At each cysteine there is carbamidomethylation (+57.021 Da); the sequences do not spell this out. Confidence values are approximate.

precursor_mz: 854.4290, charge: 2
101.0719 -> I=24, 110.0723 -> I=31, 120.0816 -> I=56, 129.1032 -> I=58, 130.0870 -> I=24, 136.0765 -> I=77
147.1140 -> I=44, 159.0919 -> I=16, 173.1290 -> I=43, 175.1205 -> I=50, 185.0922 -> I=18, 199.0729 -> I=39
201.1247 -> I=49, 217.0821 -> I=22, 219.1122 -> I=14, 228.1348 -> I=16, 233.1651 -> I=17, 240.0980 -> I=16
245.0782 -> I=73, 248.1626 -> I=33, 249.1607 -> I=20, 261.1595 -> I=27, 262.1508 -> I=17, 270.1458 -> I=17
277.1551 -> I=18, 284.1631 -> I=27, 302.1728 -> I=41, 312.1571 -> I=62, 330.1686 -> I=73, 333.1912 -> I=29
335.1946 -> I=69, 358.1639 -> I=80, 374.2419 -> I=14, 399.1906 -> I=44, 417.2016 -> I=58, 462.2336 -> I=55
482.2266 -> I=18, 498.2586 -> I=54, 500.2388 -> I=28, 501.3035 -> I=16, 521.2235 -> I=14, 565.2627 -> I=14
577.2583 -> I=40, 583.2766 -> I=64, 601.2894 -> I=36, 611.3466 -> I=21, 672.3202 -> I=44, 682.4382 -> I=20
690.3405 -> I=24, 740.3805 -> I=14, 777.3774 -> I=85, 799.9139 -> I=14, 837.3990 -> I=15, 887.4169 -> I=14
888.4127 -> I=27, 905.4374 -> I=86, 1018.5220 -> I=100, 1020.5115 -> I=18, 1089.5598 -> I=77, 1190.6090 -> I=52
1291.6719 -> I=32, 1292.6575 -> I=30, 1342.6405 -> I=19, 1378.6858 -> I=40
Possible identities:
1. (ac)-SSLSTTAIQSLDEASR (confident)
Molecular formula: C69H118N20O30
Error: +6.5 ppm
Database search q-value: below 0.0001
Protein's organism: Candida albicans
Measured neutral mass: 1706.843 Da
Fragment assignments: 101.0719 imm(Q) | 173.1290 int SL-CO | 175.1205 y1 | 199.0729 b2-H2O | 201.1247 int SL | 217.0821 b2 | 245.0782 int DE | 262.1508 y2 | 302.1728 a3 | 312.1571 b3-H2O | 330.1686 b3 | 333.1912 y3 | 358.1639 int LDE | 399.1906 b4-H2O | 417.2016 b4 | 462.2336 y4 | 500.2388 b5-H2O | 577.2583 y5 | 601.2894 b6-H2O | 672.3202 b7-H2O | 690.3405 b7 | 777.3774 y7 | 887.4169 y8-H2O | 888.4127 y8-NH3 | 905.4374 y8 | 1018.5220 b10 | 1089.5598 y10 | 1190.6090 y11 | 1291.6719 y12 | 1378.6858 y13

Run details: Derived from Candida albicans. Conditions of this sample: material: isolated mitochondria; extract: FASP trypsin digest. The protein sample was treated with trypsin for digestion. The spectra come from LTQ Orbitrap Elite, and fragmentation was by HCD.